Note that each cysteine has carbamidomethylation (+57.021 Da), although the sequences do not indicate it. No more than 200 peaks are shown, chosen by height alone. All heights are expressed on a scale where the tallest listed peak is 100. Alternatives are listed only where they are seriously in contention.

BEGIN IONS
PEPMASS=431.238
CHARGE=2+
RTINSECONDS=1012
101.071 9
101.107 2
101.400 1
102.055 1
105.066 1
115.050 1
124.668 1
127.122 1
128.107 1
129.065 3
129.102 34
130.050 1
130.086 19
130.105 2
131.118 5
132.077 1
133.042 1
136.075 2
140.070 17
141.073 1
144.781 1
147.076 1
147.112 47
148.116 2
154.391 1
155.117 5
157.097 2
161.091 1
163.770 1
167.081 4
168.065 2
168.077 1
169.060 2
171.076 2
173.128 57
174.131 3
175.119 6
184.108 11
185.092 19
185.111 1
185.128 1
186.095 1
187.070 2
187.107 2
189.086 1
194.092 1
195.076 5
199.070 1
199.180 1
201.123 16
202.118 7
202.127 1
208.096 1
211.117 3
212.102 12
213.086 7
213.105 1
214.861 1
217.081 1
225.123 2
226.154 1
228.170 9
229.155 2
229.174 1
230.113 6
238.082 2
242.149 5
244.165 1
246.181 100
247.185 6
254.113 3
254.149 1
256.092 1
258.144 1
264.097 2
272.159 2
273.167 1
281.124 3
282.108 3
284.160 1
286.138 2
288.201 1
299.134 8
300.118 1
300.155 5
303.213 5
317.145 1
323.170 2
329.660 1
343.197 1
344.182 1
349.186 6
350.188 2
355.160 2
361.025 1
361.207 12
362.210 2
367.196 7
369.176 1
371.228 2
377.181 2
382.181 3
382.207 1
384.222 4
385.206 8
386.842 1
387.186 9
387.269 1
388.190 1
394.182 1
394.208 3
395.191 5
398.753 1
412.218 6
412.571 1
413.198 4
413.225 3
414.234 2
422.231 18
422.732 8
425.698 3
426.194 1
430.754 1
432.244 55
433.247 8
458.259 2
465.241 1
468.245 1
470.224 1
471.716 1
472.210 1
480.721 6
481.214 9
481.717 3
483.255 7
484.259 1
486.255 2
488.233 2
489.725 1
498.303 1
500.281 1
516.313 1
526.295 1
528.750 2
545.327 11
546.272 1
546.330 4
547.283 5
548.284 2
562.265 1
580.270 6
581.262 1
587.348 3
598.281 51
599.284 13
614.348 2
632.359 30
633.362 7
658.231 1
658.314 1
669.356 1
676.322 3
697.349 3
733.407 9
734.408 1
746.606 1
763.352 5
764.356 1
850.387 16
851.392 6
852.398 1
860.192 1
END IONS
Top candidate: QTSIADVK
P(correct): 99%
PTMs: none
Measured neutral mass: 860.461 Da
Residues whose order the peaks leave open: I4-A5
Interpreted peaks:
* 246.181 = y2
* 173.128 = SI-CO internal
* 598.281 = b6-H2O
* 147.112 = y1
* 129.102 = y1-H2O
* 632.359 = y6
* 130.086 = y1-NH3
* 422.231 = precursor-H2O^2
* 201.123 = SI internal
* 599.284 = b6-H2O iso1
* 361.207 = y3
* 212.102 = b2-H2O
* 545.327 = y5
* 387.186 = SIAD internal
* 101.071 = a1
* 733.407 = y7
* 228.170 = y2-H2O
* 299.134 = b3-H2O
* 422.732 = precursor-H2O^2 iso1
* 633.362 = y6 iso1
* 213.086 = b2-NH3
* 483.255 = b5-H2O
* 202.118 = a2
* 230.113 = b2
* 412.218 = b4-H2O
* 247.185 = y2 iso1
* 300.155 = IAD internal
* 413.198 = b4-NH3
* 546.330 = y5 iso1
* 413.225 = b4-H2O iso1
* 174.131 = SI-CO internal iso1
* 697.349 = b7-H2O
* 414.234 = y4-H2O
* 187.070 = AD internal
* 130.105 = y1-H2O iso1
* 362.210 = y3 iso1
* 229.155 = y2-NH3
* 148.116 = y1 iso1
* 101.107 = K immonium
* 272.159 = SIA internal
* 614.348 = y6-H2O
* 286.138 = ADV internal
* 171.076 = TS-H2O internal
* 300.118 = b3-NH3
* 202.127 = SI internal iso1
* 734.408 = y7 iso1
* 388.190 = SIAD internal iso1
* 189.086 = TS internal
* 185.128 = IA internal
* 317.145 = b3
* 213.105 = b2-H2O iso1
* 343.197 = y3-H2O
* 273.167 = y5^2
* 254.149 = SIA-H2O internal
* 161.091 = TS-CO internal
* 229.174 = y2-H2O iso1
* 344.182 = y3-NH3
* 484.259 = b5-H2O iso1

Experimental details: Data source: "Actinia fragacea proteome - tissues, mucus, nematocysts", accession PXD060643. Sample from Actinia fragacea. Experimental condition: material: nematocysts; extract: SDT buffer protein extract, trypsin digest. The sample was digested using trypsin. MS/MS acquired on Q Exactive HF.